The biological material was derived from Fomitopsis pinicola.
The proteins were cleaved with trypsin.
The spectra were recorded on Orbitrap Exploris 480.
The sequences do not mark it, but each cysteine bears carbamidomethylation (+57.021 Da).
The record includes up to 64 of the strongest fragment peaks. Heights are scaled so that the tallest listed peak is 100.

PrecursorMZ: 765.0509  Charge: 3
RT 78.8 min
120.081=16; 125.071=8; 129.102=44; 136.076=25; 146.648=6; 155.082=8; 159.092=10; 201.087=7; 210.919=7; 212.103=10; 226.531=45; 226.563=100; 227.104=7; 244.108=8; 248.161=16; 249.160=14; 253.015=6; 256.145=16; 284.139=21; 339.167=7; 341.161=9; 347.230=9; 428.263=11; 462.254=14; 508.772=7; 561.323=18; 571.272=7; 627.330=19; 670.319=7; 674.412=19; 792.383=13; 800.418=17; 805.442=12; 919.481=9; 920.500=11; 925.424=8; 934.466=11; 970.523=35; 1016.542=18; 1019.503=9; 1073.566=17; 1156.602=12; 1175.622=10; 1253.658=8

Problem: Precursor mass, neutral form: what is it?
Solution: Using (m/z − 1.00728) × 3, the mass is 2292.131 Da.

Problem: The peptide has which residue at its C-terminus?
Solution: K = lysine.

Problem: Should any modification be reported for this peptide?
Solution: Negative.

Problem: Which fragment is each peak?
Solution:
m/z 248.161: y2 +TK
m/z 347.230: y3 +V
m/z 462.254: y4 +D
m/z 561.323: y5 +V
m/z 674.412: y6 +L
m/z 805.442: y7 +M
m/z 919.481: y8 +N
m/z 1016.542: y9 +P
m/z 508.772: y9²⁺
m/z 1073.566: y10 +G
m/z 428.263: b3 +KIW
m/z 792.383: b6 +CFG
m/z 129.102: y1-H2O
m/z 1156.602: y11-H2O
m/z 571.272: b4-NH3
m/z 670.319: PNMLVD internal
m/z 120.081: Imm-F
m/z 159.092: Imm-W

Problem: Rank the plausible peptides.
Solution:
#1 KIWCFGPETTGPNMLVDVTK (confidence 0.99)

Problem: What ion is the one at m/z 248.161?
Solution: The ion observed at m/z 248.161 is y2. It represents the last 2 residues (TK), charge 1+.

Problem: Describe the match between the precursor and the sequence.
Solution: The calculated value is m/z 765.0500, and the resulting error is +1.1 ppm.

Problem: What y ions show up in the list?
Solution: y2, y3, y4, y5, y6, y7, y8, y9 and y10.